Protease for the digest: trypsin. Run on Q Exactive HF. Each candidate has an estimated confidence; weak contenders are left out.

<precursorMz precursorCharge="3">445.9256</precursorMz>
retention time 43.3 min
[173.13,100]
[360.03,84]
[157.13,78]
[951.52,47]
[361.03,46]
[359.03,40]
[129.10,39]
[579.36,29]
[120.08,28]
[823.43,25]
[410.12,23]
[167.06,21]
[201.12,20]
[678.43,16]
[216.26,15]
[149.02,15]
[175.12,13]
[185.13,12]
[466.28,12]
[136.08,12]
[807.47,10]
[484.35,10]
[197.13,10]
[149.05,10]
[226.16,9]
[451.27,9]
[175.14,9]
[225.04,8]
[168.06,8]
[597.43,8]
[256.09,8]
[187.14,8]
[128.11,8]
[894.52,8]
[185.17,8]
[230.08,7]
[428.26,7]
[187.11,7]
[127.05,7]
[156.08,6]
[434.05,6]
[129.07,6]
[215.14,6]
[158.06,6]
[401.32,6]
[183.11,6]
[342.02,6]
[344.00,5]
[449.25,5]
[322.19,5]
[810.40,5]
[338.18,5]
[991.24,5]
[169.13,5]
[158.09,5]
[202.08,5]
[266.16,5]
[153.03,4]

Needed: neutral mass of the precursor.
(m/z − 1.00728) × 3 = 1334.755 Da.

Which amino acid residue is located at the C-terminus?
Lysine, written K.

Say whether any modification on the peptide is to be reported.
The answer is no.

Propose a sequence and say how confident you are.
AITVGSEVLYRK, almost certain, 99%

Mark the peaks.
- y(3) +YRK, 466.28
- y(4) +L, 579.36
- y(5) +V, 678.43
- y(6) +E, 807.47
- y(7) +S, 894.52
- y(8) +G, 951.52
- b(2) +AI, 185.13
- y(1)-H2O, 129.10
- y(3)-NH3, 449.25
- a(2), 157.13
- imm(Y), 136.08

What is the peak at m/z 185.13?
m/z 185.13 = b(2); the first 2 residues (AI), charge 1+.

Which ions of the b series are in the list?
b2.

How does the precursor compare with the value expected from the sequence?
That is an error of -0.6 ppm, since the calculated m/z is 445.9259.